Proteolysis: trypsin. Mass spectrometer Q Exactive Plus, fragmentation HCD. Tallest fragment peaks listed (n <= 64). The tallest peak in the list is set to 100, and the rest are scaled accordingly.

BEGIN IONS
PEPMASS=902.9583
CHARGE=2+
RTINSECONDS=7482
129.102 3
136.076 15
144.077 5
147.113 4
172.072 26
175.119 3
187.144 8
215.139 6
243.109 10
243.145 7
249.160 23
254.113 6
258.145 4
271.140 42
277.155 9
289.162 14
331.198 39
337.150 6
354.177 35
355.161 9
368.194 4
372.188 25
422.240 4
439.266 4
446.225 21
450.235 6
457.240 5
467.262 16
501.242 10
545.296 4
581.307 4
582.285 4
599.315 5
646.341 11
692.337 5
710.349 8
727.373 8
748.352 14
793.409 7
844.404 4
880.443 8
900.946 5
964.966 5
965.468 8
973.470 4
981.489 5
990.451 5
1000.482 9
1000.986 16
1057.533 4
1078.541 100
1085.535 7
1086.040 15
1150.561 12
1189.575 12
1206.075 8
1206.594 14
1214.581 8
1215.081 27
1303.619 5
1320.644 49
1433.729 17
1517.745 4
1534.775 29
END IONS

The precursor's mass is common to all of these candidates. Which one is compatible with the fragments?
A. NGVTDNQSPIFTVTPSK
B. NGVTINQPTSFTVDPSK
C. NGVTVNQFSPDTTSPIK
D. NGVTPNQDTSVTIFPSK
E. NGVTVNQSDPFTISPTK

Which one? B, NGVTINQPTSFTVDPSK.

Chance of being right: 99%
Labelled peaks: 129.102: y1-H2O, 144.077: a2, 147.113: y1, 172.072: b2, 187.144: TI-CO internal, 215.139: TI internal, 243.109: NQ internal, 243.145: a3, 254.113: b3-NH3, 258.145: GVT internal, 271.140: b3, 331.198: y3, 354.177: b4-H2O, 355.161: b4-NH3, 372.188: b4, 446.225: y4, 457.240: TINQ internal, 467.262: b5-H2O, 545.296: y5, 581.307: b6-H2O, 582.285: b6-NH3, 599.315: b6, 646.341: y6, 710.349: b7-NH3, 727.373: b7, 793.409: y7, 880.443: y8, 981.489: y9, 1078.541: y10, 1189.575: y11-NH3, 1206.594: y11, 1303.619: y12-NH3, 1320.644: y12, 1433.729: y13, 1517.745: y14-NH3, 1534.775: y14